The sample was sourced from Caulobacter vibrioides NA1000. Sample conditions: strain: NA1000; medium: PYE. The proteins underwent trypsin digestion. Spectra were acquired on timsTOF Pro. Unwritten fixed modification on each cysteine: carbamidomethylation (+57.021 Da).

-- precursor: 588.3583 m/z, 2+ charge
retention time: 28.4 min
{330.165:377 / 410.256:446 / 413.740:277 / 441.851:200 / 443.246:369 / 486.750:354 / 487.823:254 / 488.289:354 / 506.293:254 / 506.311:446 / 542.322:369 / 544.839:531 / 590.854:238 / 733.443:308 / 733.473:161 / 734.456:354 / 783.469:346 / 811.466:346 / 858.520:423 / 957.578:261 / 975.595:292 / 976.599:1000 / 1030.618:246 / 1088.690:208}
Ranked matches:
#1 SIELVKPVYK (confidence 0.99)
Chemical formula: C56H94N12O15
Theoretical neutral mass: 1174.6962 Da
Explained intensity: 38%
Cleavages seen: 6 of 9
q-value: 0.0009
Species: Caulobacter vibrioides
Measured neutral mass: 1174.702 Da
Termini: one end was not made by the enzyme
Residues whose order the peaks leave open: P7-K10
Ions assigned: 330.165 -> b3, 443.246 -> b4, 488.289 -> y8++, 506.293 -> y4, 542.322 -> b5, 544.839 -> y9++, 733.473 -> y6, 957.578 -> y8-H2O, 975.595 -> y8, 1088.690 -> y9